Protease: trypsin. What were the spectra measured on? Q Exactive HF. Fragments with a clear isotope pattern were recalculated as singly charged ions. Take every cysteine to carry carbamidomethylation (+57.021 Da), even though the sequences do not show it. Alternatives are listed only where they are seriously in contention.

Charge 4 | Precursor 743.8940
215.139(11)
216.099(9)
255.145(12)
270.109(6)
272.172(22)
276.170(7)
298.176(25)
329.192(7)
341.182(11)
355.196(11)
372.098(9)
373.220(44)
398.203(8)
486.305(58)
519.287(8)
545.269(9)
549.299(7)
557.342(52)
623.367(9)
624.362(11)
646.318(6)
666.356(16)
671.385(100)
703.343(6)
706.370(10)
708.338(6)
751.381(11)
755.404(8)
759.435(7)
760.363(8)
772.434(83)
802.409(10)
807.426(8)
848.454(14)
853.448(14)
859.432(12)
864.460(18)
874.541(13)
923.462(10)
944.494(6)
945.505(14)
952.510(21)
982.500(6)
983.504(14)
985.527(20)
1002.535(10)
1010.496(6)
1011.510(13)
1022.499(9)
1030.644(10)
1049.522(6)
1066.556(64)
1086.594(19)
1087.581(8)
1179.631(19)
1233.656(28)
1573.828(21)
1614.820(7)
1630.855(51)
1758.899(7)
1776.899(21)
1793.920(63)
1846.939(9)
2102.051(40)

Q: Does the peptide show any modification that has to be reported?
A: No.

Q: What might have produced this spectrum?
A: TTIFKDFVNIYGPDKFTNVTNAITPR - 99%

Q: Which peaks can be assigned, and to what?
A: y2 (272.172); y3 (373.220); y4 (486.305); y5 (557.342); y6 (671.385); y7 (772.434); y9 (985.527); y10 (1086.594); y11 (1233.656); y14 (1573.828); y15 (1630.855); y16 (1793.920); b6 (706.370); b7 (853.448); b8 (952.510); b9 (1066.556); b10 (1179.631); b18 (2102.051); y2-NH3 (255.145); y7-NH3 (755.404); y15-NH3++ (807.426); y16-NH3 (1776.899); y17-NH3++ (945.505); b3-H2O (298.176); b9-NH3 (1049.522); internal-TI (215.139); internal-TN (216.099); internal-GPD (270.109); internal-FK (276.170); internal-PDK (341.182); internal-GPDK (398.203); internal-PDKFTN (703.343)